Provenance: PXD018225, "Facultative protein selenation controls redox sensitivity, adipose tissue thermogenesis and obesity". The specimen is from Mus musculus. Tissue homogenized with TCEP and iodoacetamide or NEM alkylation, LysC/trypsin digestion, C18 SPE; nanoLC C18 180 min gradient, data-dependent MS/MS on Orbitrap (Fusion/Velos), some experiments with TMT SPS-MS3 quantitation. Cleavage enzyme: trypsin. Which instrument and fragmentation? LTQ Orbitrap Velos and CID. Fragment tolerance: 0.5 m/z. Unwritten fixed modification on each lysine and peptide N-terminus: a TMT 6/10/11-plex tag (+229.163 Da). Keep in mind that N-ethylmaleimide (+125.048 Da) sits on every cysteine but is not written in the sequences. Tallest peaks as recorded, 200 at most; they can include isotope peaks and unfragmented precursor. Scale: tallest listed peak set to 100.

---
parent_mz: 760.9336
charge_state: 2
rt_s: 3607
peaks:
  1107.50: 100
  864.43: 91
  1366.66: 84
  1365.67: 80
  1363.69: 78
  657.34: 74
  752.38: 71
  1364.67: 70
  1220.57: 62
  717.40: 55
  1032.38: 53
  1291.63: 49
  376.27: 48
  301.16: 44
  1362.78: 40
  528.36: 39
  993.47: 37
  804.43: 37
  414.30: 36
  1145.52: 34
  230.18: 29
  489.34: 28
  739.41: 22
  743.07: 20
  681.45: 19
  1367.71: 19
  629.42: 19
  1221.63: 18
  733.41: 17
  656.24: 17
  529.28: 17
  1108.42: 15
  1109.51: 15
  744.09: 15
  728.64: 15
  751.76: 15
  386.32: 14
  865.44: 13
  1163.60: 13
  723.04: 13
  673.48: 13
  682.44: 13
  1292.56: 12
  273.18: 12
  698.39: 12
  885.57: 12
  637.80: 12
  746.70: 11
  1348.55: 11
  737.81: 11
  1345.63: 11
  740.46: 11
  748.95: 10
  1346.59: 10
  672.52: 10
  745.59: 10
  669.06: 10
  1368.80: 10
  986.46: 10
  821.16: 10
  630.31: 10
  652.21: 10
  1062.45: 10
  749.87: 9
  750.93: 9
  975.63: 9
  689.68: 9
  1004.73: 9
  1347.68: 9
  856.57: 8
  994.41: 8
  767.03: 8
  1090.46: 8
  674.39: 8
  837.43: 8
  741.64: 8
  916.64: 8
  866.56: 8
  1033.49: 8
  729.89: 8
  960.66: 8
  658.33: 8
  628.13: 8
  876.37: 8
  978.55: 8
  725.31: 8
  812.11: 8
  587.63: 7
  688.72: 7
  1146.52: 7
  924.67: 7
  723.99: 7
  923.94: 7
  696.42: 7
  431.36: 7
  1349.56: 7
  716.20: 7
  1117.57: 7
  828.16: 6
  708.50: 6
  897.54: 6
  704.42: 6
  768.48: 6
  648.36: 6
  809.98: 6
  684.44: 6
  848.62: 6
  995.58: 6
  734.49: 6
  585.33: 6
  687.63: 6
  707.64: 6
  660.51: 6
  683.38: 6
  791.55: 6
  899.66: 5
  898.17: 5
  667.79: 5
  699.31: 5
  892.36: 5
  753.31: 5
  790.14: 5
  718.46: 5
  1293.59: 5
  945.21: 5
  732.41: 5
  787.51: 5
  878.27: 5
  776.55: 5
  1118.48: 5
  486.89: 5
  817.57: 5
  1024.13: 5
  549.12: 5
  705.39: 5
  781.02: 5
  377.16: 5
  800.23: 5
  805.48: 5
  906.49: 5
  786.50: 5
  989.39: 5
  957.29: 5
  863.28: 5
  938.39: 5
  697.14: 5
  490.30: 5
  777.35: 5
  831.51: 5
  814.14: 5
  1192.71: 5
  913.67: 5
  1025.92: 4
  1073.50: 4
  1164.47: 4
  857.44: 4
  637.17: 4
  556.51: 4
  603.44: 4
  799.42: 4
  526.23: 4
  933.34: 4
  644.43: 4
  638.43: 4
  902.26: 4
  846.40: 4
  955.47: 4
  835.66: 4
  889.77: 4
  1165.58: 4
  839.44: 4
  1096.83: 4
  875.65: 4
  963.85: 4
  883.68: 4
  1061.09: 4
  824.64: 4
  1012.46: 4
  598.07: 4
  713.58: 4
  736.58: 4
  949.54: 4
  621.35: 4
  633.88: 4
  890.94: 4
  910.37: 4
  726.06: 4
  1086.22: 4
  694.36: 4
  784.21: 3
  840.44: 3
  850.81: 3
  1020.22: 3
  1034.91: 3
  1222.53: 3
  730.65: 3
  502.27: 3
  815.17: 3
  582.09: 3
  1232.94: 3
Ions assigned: 273.18 is a1; 301.16 is b1; 376.27 is y1; 377.16 is y1+i; 386.32 is a2; 414.30 is b2; 489.34 is y2; 490.30 is y2+i; 528.36 is b3; 529.28 is b3+i; 657.34 is b4; 658.33 is b4+i; 717.40 is y3; 718.46 is y3+i; 752.38 is p-H2O^2; 804.43 is b5; 805.48 is b5+i; 864.43 is y4; 865.44 is y4+i; 993.47 is y5; 994.41 is y5+i; 1032.38 is b6; 1033.49 is b6+i; 1107.50 is y6; 1108.42 is y6+i; 1145.52 is b7; 1146.52 is b7+i; 1220.57 is y7; 1221.63 is y7+i
Peptide: AINEFCLK
Posterior probability: 0.99
Precursor mass error: +3.4 ppm
Backbone bonds with an ion: 7 of 7
Protein: Proton-coupled zinc antiporter SLC30A9, mitochondrial (Slc30a9, Q5IRJ6)